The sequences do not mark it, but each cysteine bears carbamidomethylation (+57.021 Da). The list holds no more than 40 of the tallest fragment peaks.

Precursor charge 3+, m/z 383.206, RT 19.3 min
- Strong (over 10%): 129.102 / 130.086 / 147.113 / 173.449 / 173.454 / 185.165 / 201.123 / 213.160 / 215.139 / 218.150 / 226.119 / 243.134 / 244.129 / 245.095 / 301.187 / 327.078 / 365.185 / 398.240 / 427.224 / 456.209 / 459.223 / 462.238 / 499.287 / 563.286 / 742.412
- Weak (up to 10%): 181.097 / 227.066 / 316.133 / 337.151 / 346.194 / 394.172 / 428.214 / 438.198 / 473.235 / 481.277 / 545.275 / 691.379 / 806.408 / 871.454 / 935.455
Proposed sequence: VIEDKTPM[+15.9949]AK [99%]
Mods: oxidation on M8; Elemental formula: C49H86N12O17S; Calculated mass: 1146.5955 Da; Explained intensity: 72%; Bonds covered: 8 of 9; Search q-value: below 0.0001; Neutral mass: 1146.596 Da
Assigned peaks:
- y1-H2O, 129.10
- a2, 185.17
- y4, 462.24
- y4-CH4SO, 398.24
- y5, 563.29
- y8-H2O^2, 459.22
- int(IE-CO), 215.14
- y1-NH3, 130.09
- y2-NH3, 201.12
- y5-CH4SO, 499.29
- y1, 147.11
- y2, 218.15
- int(PM[+15.9949]), 245.10
- int(IE), 243.13
- int(DK), 244.13
- y3, 365.19
- b2, 213.16
- y7-CH4SO, 742.41
- y3-CH4SO, 301.19
- y7, 806.41
- y5-H2O, 545.28
- y8-CH4SO, 871.45
- y8, 935.46
- y6, 691.38
- y6^2, 346.19
- int(PM[+15.9949]A), 316.13

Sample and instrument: Organisms in this study: Sulfurospirillum multivorans and Sulfurospirillum cavolei NBRC 109482. The sample: material: cells; extract: crude extract, short SDS gel cleanup. Digestion of the proteins employed trypsin. Precursors were fragmented using HCD; instrument: Orbitrap Fusion.